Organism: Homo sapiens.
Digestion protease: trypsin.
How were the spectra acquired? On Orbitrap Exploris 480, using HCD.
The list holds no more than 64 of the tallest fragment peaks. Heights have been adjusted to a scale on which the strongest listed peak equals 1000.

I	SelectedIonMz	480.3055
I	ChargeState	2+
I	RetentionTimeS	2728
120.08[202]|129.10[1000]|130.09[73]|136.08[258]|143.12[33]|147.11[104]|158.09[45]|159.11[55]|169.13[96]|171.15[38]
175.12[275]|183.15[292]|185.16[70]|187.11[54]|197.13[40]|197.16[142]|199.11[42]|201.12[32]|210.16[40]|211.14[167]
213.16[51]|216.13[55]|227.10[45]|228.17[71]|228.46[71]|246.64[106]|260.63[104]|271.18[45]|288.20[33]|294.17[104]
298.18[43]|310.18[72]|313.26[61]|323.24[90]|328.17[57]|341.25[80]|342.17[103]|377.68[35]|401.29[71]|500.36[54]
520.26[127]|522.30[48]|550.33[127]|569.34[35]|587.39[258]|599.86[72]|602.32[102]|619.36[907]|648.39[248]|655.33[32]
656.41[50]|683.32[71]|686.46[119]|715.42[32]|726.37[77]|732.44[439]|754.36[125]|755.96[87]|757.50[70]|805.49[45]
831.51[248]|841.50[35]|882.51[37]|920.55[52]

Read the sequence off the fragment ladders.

Given a precursor m/z of 480.3055 and a charge of 2+, the neutral mass equals 958.596 Da.

y ladder from the C-terminus, baseline water + proton = 19.018:
y1 175.12: +156.10 = R
y? 522.30: +347.18 = an unresolved gap
y? 619.36: +97.06 = P
y? 732.44: +113.08 = L/I
y? 831.51: +99.07 = V
Last y ion to MH+: 128.09 = K

Reading the b ions from the N-terminus, with a proton (1.007) as the start:
b2 228.17: +227.16 = a gap consistent with K + V
b3 341.25: +113.08 = L/I

Reading, N- to C-terminus: KVLP[347.18]R (unresolved stretches are given as masses). Mass does not tell L from I, so L stands for either.

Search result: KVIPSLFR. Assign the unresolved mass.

347.18 Da is SLF, whose residues add up to 347.185.
Peptide mass: 958.596 Da (calculated).

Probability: 98%
Fragment matches:
  120.08 imm(F)
  158.09 y1-NH3
  175.12 y1
  210.16 b2-H2O
  211.14 b2-NH3
  228.17 b2
  298.18 int IPS
  313.26 a3
  323.24 b3-H2O
  341.25 b3
  522.30 y4
  602.32 y5-NH3
  619.36 y5
  715.42 y6-NH3
  732.44 y6
  831.51 y7